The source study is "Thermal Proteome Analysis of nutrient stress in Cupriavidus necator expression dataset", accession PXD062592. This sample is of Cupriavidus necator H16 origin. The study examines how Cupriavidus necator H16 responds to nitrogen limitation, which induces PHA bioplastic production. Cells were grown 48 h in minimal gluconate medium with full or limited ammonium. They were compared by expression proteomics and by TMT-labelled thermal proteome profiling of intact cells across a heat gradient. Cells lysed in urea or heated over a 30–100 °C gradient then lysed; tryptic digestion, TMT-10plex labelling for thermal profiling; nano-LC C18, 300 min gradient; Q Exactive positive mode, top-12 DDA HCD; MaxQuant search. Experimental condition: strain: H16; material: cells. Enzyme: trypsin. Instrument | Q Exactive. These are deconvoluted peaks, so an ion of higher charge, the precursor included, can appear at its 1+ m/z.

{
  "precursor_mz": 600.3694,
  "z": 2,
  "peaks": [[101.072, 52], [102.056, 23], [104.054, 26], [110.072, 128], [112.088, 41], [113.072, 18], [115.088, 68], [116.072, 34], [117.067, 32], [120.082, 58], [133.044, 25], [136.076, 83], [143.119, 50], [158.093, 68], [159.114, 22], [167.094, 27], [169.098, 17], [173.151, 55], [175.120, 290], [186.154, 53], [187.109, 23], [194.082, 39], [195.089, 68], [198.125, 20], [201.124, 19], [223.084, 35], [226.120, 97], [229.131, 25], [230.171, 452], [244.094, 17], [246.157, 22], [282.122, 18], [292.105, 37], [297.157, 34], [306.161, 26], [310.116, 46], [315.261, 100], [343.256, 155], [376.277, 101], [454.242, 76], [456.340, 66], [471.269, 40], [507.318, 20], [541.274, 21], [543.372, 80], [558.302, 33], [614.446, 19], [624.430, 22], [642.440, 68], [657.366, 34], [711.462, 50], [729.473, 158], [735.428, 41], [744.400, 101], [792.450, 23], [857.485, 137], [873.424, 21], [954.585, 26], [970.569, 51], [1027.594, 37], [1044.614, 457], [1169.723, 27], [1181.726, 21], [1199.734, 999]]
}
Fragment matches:
175.120,y1
246.157,y2
471.269,y4
558.302,y5
657.366,y6
744.400,y7
857.485,y8
343.256,b1
456.340,b2
543.372,b3
642.440,b4
729.473,b5
954.585,b7
158.093,y1-NH3
229.131,y2-NH3
454.242,y4-NH3
541.274,y5-NH3
624.430,b4-H2O
711.462,b5-H2O
315.261,a1
614.446,a4
1199.734,parent
297.157,int(PQA)
101.072,imm. Q
112.088,imm. R-NH3
230.171,whole tag
Best match: [+229.1629]-LLSVSPQAR
Reliability: almost certain, 99%
Competing matches: none
PTMs: a TMT 6/10/11-plex tag on the N-terminus | Formula: C50[13C]4H95N14[15N]O15 | Theoretical neutral mass: 1198.7237 Da | Precursor mass error: +0.5 ppm | Bonds covered: 7 of 8 | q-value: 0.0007 | Species: Cupriavidus necator